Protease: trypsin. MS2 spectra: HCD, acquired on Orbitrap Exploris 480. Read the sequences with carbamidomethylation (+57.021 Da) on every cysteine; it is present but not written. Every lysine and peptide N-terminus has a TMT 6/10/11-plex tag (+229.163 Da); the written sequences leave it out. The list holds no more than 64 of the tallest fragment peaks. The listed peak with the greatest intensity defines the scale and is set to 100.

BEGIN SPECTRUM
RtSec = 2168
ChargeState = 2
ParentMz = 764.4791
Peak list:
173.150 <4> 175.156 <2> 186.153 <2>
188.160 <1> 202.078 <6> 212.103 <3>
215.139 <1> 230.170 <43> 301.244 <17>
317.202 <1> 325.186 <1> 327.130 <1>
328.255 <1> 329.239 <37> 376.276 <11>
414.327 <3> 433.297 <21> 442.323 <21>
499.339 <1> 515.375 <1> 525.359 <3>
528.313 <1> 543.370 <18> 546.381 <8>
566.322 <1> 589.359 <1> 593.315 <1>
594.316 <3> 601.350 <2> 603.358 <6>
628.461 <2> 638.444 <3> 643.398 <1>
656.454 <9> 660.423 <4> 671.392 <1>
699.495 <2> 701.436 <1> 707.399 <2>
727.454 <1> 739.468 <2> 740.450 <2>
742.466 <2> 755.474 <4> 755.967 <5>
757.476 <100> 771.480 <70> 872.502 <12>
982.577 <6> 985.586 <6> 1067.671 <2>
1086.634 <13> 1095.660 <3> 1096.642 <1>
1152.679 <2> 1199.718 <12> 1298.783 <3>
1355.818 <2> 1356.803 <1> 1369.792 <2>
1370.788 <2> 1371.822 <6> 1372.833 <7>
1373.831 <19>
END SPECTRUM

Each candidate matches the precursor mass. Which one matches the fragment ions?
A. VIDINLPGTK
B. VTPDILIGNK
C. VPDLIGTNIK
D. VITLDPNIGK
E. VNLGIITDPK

VITLDPNIGK, candidate D. Matched b and y ions per candidate: 6 for A, 5 for B, 4 for C, 17 for D and 4 for E.

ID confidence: 0.99
Labelled peaks: 212.103 = int PN, 215.139 = int IT, 230.170 = cleaved tag, 301.244 = a1, 325.186 = int PNI, 327.130 = int DPN, 329.239 = b1, 376.276 = y1, 414.327 = a2, 433.297 = y2, 442.323 = b2, 515.375 = a3, 525.359 = b3-H2O, 543.370 = b3, 546.381 = y3, 628.461 = a4, 638.444 = b4-H2O, 643.398 = y4-NH3, 656.454 = b4, 660.423 = y4, 740.450 = y5-NH3, 755.474 = prec-H2O^2, 755.967 = prec-NH3^2, 757.476 = y5, 771.480 = b5, 872.502 = y6, 982.577 = b7, 985.586 = y7, 1067.671 = a8, 1086.634 = y8, 1095.660 = b8, 1152.679 = b9, 1199.718 = y9